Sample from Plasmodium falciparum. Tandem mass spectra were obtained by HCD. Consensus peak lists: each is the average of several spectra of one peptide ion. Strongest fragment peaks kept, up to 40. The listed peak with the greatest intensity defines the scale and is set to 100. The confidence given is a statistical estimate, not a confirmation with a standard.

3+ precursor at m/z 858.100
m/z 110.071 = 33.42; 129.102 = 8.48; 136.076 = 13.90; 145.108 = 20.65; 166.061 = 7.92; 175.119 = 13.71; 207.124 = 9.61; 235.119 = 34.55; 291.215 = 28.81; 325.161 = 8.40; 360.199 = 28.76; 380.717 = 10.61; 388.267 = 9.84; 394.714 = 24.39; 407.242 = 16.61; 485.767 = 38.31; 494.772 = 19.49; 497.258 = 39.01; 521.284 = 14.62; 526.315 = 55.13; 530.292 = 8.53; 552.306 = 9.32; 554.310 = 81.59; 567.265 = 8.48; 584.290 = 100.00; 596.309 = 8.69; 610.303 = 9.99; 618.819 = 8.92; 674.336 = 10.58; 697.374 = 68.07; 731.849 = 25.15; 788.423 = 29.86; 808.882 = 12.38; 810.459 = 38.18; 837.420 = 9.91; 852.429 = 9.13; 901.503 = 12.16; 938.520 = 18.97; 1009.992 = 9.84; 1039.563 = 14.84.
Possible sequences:
1. [iTRAQ4plex]-VYFPHLSAC[Carbamidomethyl]QDATQLLSHGQR (0.99)
PTMs: an iTRAQ 4-plex tag on the N-terminus and carbamidomethylation on C9
Chemical formula: C110[13C]3H174N33[15N]O33S
Theoretical neutral mass: 2571.2774 Da
Peak identities: 175.119 -> y(1), 360.199 -> y(3), 497.258 -> y(4), 584.290 -> y(5), 697.374 -> y(6), 810.459 -> y(7), 938.520 -> y(8), 1039.563 -> y(9), 1009.992 -> y(18)^2, 407.242 -> b(2), 554.310 -> b(3), 788.423 -> b(5), 394.714 -> b(5)^2, 901.503 -> b(6), 494.772 -> b(7)^2, 530.292 -> b(8)^2, 610.303 -> b(9)^2, 674.336 -> b(10)^2, 731.849 -> b(11)^2, 567.265 -> y(5)-NH3, 485.767 -> b(7)-H2O^2, 521.284 -> b(8)-H2O^2, 808.882 -> b(13)-H2O^2, 526.315 -> a(3), 852.429 -> parent-NH3^3, 207.124 -> internal-PH-CO, 235.119 -> internal-PH, 110.071 -> imm. H, 136.076 -> imm. Y, 145.108 -> whole tag